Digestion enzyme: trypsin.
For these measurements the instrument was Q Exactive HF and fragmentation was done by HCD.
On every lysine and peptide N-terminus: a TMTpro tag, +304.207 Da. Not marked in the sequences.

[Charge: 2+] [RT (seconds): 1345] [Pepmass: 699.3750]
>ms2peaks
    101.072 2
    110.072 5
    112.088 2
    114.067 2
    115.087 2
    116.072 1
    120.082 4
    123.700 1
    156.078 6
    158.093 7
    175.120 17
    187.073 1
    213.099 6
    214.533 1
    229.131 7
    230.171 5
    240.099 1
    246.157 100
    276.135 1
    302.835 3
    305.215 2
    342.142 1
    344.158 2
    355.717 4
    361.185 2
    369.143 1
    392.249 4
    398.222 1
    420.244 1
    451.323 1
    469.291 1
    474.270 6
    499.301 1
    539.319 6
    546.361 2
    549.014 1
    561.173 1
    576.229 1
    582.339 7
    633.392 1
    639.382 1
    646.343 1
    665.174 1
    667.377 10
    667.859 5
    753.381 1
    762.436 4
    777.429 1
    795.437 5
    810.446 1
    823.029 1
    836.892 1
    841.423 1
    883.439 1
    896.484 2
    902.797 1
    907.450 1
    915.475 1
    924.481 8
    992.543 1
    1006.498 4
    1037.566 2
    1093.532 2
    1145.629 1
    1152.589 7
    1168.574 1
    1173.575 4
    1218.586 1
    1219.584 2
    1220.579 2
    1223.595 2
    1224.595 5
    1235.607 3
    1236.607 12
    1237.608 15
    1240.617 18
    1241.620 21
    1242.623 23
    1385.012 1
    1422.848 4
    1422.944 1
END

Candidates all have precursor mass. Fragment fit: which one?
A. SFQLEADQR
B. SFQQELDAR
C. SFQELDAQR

B
b and y ions with a match: 5 for A, 12 for B and 5 for C.

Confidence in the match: very strong, 99%
Labelled peaks: Q immonium at 101.072, R-NH3 immonium at 112.088, F immonium at 120.082, y1-NH3 at 158.093, y1 at 175.120, int. DA at 187.073, y2-NH3 at 229.131, y2 at 246.157, int. FQ at 276.135, tag ion at 305.215, y3-NH3 at 344.158, y3 at 361.185, b1 at 392.249, y4 at 474.270, b2 at 539.319, a3 at 639.382, b3 at 667.377, b4-H2O at 777.429, b4 at 795.437, y7-H2O at 841.423, a5 at 896.484, b5-NH3 at 907.450, b5 at 924.481, y8 at 1006.498, b6 at 1037.566, b7 at 1152.589